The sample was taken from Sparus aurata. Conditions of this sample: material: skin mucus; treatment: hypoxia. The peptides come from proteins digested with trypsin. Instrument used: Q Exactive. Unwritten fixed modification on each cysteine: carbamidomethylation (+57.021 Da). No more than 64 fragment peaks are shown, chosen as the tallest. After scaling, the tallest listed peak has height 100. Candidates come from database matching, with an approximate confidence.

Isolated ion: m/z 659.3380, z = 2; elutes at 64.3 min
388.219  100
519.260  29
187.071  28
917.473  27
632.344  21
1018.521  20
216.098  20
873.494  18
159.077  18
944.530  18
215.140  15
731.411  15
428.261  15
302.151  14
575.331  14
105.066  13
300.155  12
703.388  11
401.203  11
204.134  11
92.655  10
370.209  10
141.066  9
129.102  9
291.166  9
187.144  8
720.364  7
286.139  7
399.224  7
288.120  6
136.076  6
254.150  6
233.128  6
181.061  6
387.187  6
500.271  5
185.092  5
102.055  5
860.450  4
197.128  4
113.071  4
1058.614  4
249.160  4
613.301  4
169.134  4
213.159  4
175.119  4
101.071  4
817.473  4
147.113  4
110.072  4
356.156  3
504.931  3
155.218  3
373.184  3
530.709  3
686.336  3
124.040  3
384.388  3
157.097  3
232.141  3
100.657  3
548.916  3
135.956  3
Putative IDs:
1. GEITGEVLMPSGK, 0.99
Elemental formula: C56H96N14O20S
Theoretical neutral mass: 1316.6646 Da
Explained intensity: 62%
Backbone bonds with an ion: 11 of 12
Taxon: Sparus aurata
Residues whose order the peaks leave open: G1-E2
Annotated peaks: 102.055 is imm(E), 129.102 is y1-H2O, 147.113 is y1, 157.097 is PS-CO internal, 159.077 is a2, 185.092 is PS internal, 187.071 is b2, 187.144 is IT-CO internal, 197.128 is IT-H2O internal, 204.134 is y2, 213.159 is VL internal, 215.140 is IT internal, 286.139 is GEV internal, 288.120 is TGE internal, 291.166 is y3, 300.155 is b3, 370.209 is y4-H2O, 387.187 is TGEV internal, 388.219 is y4, 399.224 is GEVL internal, 401.203 is b4, 519.260 is y5, 632.344 is y6, 686.336 is b7, 731.411 is y7, 860.450 is y8, 917.473 is y9, 1018.521 is y10